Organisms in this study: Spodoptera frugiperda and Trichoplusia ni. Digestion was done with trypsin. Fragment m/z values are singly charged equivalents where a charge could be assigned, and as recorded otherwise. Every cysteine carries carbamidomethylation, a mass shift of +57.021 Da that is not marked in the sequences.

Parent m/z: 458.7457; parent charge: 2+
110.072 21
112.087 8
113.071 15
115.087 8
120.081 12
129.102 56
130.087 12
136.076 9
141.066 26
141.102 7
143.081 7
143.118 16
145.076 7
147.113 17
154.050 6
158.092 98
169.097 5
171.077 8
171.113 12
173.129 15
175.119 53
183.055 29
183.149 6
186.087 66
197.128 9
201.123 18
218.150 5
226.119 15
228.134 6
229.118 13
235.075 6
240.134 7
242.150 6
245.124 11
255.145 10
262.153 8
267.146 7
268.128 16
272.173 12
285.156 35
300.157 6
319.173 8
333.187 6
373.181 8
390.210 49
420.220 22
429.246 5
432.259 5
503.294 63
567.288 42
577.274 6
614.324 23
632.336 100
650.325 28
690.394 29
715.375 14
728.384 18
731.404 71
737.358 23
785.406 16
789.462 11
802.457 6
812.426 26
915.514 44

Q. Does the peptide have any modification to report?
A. None to report.

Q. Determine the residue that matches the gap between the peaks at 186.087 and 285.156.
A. Delta = 99.069; match: valine (V) (residue mass 99.068).

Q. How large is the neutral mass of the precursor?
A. 915.477 Da. Working: subtract the proton mass 1.00728 from the m/z, then multiply by 2.

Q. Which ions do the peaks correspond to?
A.
* 112.09 = imm(R-NH3)
* 143.12 = int. AV-CO
* 158.09 = a2+
* 171.11 = int. AV
* 175.12 = y1+
* 186.09 = b2+
* 201.12 = int. VE-CO
* 229.12 = int. VE
* 242.15 = int. LGA
* 245.12 = y2-NH3+
* 262.15 = y2+
* 267.15 = b3-H2O+
* 268.13 = b3-NH3+
* 285.16 = b3+
* 300.16 = int. AVE
* 333.19 = y3+
* 373.18 = y4-NH3+
* 390.21 = y4+
* 503.29 = y5+
* 614.32 = y6-H2O+
* 632.34 = y6+
* 731.40 = y7+

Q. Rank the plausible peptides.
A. NAVELGASR (0.99)

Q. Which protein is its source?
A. Arginine-hydroxylase NDUFAF5, mitochondrial (LOC118280430, A0A9R0DJ64, Spodoptera frugiperda), residues 99 to 107 (other genes whose proteins hold it: 1).